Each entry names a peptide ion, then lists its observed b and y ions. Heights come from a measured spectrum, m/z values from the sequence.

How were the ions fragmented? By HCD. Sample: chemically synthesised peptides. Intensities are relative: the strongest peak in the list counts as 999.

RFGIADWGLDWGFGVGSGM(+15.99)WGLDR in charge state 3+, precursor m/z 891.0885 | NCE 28
175.1190 87 y(1)
290.1459 93 y(2)
304.1768 22 b(2)
397.1867 18 y(6)^2
403.2299 40 y(3)
460.2514 176 y(4)
469.2134 30 y(8)^2
474.2823 62 b(4)
497.7242 101 y(9)^2
508.7693 14 b(9)^2
545.3195 51 b(5)
547.2584 100 y(10)^2
566.2827 31 b(10)^2
575.7691 105 y(11)^2
646.3307 157 y(5)
649.3033 92 y(12)^2
659.3224 69 b(11)^2
660.3464 172 b(6)
677.8141 33 y(13)^2
687.8331 169 b(12)^2
761.3673 88 b(13)^2
770.8537 49 y(14)^2
789.8781 233 b(14)^2
793.3661 28 y(6)
839.4122 74 b(15)^2
846.4257 110 b(7)
850.3876 210 y(7)
867.9230 23 b(16)^2
903.4471 138 b(8)
937.4196 208 y(8)
994.4411 999 y(9)
1016.5312 157 b(9)
1093.5095 124 y(10)
1131.5582 408 b(10)
1150.5310 322 y(11)
1297.5994 78 y(12)
1317.6375 116 b(11)
1354.6208 151 y(13)
1374.6589 176 b(12)
1521.7274 88 b(13)
1578.7488 75 b(14)
1677.8173 23 b(15)

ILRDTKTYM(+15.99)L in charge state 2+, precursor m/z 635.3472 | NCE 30
132.1019 66 y(1)
227.1754 59 b(2)
279.1373 477 y(2)
383.2765 73 b(3)
414.7505 93 b(7)^2
442.2006 96 y(3)
496.2822 310 b(8)^2
498.3035 187 b(4)
569.7999 203 b(9)^2
578.8052 999 y(9)^2
727.4461 468 b(6)
772.3909 46 y(6)
828.4938 221 b(7)
887.4179 41 y(7)
991.5571 364 b(8)
1043.5190 45 y(8)

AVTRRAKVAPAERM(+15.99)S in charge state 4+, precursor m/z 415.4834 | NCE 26
106.0499 493 y(1)
171.1128 42 b(2)
318.5383 186 b(9)^3
350.8892 659 b(10)^3
353.6631 357 y(6)^2
374.5682 546 b(11)^3
392.2510 60 b(7)^2
409.1864 185 y(3)
411.2240 226 y(11)^3
417.5825 73 b(12)^3
441.7852 78 b(8)^2
469.6161 85 b(13)^3
477.3038 999 b(9)^2
518.6279 80 b(14)^3
538.2290 369 y(4)
561.3488 170 b(11)^2
609.2661 280 y(5)
706.3188 150 y(6)

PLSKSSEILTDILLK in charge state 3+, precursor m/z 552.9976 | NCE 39
147.1128 990 y(1)
187.1441 147 y(3)^2
211.1441 796 b(2)
260.1969 832 y(2)
298.1761 144 b(3)
365.1925 174 b(7)^2
373.2809 493 y(3)
421.7346 115 b(8)^2
426.2711 117 b(4)
478.2766 140 b(9)^2
486.3650 312 y(4)
513.3031 98 b(5)
586.3139 314 b(11)^2
601.3920 330 y(5)
699.3979 96 b(13)^2
702.4396 999 y(6)
729.3777 564 b(7)
815.5237 634 y(7)
842.4618 532 b(8)
1171.6205 87 b(11)
1231.7144 107 y(11)

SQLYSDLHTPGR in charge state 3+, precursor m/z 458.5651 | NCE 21
175.1190 2 y(1)
216.0979 389 b(2)
284.1535 19 y(5)^2
329.1819 94 b(3)
340.6956 69 y(6)^2
398.2090 14 y(7)^2
430.2408 55 y(4)
441.7250 125 y(8)^2
472.7273 3 b(8)^2
492.2453 8 b(4)
523.2511 445 b(9)^2
523.2567 445 y(9)^2
567.2997 37 y(5)
579.7988 999 y(10)^2
643.8280 5 y(11)^2
680.3839 9 y(6)
694.3043 4 b(6)
795.4108 6 y(7)
882.4428 20 y(8)
1045.4949 1 b(9)
1045.5061 1 y(9)

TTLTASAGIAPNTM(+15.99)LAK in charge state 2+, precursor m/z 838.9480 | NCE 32
147.1128 101 y(1)
203.1026 290 b(2)
218.1499 72 y(2)
316.1867 131 b(3)
331.2340 56 y(3)
417.2344 156 b(4)
478.2694 89 y(4)
488.2715 77 b(5)
575.3035 38 b(6)
579.3171 91 y(5)
646.3406 35 b(7)
693.3600 29 y(6)
703.3621 69 b(8)
790.4128 999 y(7)
816.4462 30 b(9)
861.4499 744 y(8)
974.5339 155 y(9)
1031.5554 639 y(10)
1102.5925 233 y(11)
1189.6245 301 y(12)
1260.6616 133 y(13)
1361.7094 68 y(14)

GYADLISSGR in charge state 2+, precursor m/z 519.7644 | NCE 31
175.1190 33 y(1)
221.0921 590 b(2)
232.1404 35 y(2)
260.1479 3 y(5)^2
292.1292 131 b(3)
316.6899 13 y(6)^2
319.1725 111 y(3)
406.2045 806 y(4)
407.1561 139 b(4)
409.7220 2 y(8)^2
519.2885 999 y(5)
520.2402 64 b(5)
632.3726 412 y(6)
720.3563 2 b(7)
747.3995 564 y(7)
818.4366 661 y(8)

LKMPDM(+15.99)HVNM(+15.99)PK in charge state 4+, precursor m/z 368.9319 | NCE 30
147.1128 523 y(1)
242.1863 348 b(2)
244.1656 999 y(2)
367.5003 68 y(9)^3
371.1892 427 y(6)^2
373.2268 232 b(3)
391.2010 71 y(3)
435.2040 74 b(7)^2
444.7069 374 y(7)^2
453.8788 84 y(11)^3
502.2204 206 y(8)^2
505.2439 876 y(4)
550.7468 643 y(9)^2
604.3123 759 y(5)
616.2670 248 y(10)^2
741.3712 287 y(6)

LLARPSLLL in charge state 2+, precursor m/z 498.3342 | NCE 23
132.1019 332 y(1)
227.1754 156 b(2)
245.1860 229 y(2)
298.2125 10 b(3)
319.7029 5 b(6)^2
358.2700 4 y(3)
376.2449 167 b(7)^2
432.7869 647 b(8)^2
441.7922 8 y(8)^2
454.3136 73 b(4)
542.3548 46 y(5)
638.3984 81 b(6)
698.4559 25 y(6)
751.4825 999 b(7)
769.4930 452 y(7)
864.5665 662 b(8)
882.5771 68 y(8)

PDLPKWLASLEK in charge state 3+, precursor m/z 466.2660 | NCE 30
147.1128 333 y(1)
213.0870 623 b(2)
276.1554 177 y(2)
326.1711 315 b(3)
369.2027 320 b(6)^2
389.2395 89 y(3)
423.2238 110 b(4)
425.7447 122 b(7)^2
461.2633 95 b(8)^2
476.2715 330 y(4)
487.7871 56 y(8)^2
536.3135 563 y(9)^2
547.3086 999 y(5)
551.3188 88 b(5)
592.8555 220 y(10)^2
650.3690 401 y(11)^2
660.3926 706 y(6)
737.3981 63 b(6)
846.4720 403 y(7)
974.5670 76 y(8)
1071.6198 66 y(9)

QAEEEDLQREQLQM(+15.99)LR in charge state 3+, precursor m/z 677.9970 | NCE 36
175.1190 699 y(1)
200.1030 313 b(2)
288.2030 252 y(2)
329.1456 79 b(3)
435.2384 95 y(3)
545.2953 138 y(8)^2
563.2970 419 y(4)
609.3246 487 y(9)^2
665.8666 999 y(10)^2
676.3810 113 y(5)
723.3801 946 y(11)^2
787.9014 779 y(12)^2
852.4227 568 y(13)^2
916.9440 719 y(14)^2
952.4625 275 y(15)^2

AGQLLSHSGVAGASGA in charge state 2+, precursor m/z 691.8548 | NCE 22
129.0659 107 b(2)
257.1244 118 b(3)
305.1456 310 y(4)
370.2085 120 b(4)
433.2041 215 y(6)
483.2926 61 b(5)
532.2725 43 y(7)
539.7856 260 b(12)^2
589.2940 77 y(8)
627.8255 50 y(14)^2
647.3309 999 b(15)^2
656.3362 53 y(15)^2
676.3260 48 y(9)
707.3835 43 b(7)
794.4155 48 b(8)
813.3849 36 y(10)
900.4170 150 y(11)
950.5054 370 b(10)
1013.5010 122 y(12)
1078.5640 359 b(12)
1126.5851 38 y(13)

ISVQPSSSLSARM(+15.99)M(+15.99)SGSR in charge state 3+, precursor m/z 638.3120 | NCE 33
175.1190 54 y(1)
201.1234 167 b(2)
262.1510 8 y(2)
300.1918 27 b(3)
319.1725 13 y(3)
406.2045 13 y(4)
428.2504 42 b(4)
507.7264 38 y(9)^2
564.2684 30 y(10)^2
607.7844 30 y(11)^2
651.3005 45 y(12)^2
694.8165 68 y(13)^2
743.3428 999 y(14)^2
754.3658 9 b(14)^2
786.3992 9 b(8)
807.3721 169 y(15)^2
826.3925 8 b(16)^2
856.9064 75 y(16)^2
899.4833 10 b(9)
900.4224 113 y(17)^2